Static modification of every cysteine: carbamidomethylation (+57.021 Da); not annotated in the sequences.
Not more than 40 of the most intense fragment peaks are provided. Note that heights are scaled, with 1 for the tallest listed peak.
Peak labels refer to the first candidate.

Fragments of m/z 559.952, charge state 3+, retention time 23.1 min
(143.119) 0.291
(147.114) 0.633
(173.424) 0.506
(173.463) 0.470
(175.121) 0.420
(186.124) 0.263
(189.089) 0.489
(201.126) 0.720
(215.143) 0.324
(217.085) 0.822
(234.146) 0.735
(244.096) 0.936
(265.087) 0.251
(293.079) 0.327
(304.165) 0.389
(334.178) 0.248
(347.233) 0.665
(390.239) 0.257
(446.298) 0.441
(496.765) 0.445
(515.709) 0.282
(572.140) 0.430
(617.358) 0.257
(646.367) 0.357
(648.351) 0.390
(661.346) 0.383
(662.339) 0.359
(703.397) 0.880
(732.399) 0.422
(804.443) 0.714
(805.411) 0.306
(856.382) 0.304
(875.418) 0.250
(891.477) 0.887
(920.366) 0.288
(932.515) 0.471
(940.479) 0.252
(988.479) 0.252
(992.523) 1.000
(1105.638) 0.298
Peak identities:
  175.121 y1
  646.367 y6
  703.397 y7
  804.443 y8
  891.477 y9
  992.523 y10
  496.765 y10^2
  661.346 y13^2
  244.096 b3
Proposed sequence: GADLSELTSTGGQSAKR (tentative, 50%) / GADLSEITSTGGQSAKR (tentative, 50%)
Precursor neutral mass: 1676.834 Da

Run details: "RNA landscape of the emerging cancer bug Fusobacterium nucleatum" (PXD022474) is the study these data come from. The sample was prepared from Fusobacterium nucleatum subsp. nucleatum ATCC 23726. Sample details: strain: ATCC 23726. Enzyme used for proteolysis: trypsin. Fragment spectra were generated by HCD and measured on Orbitrap Fusion.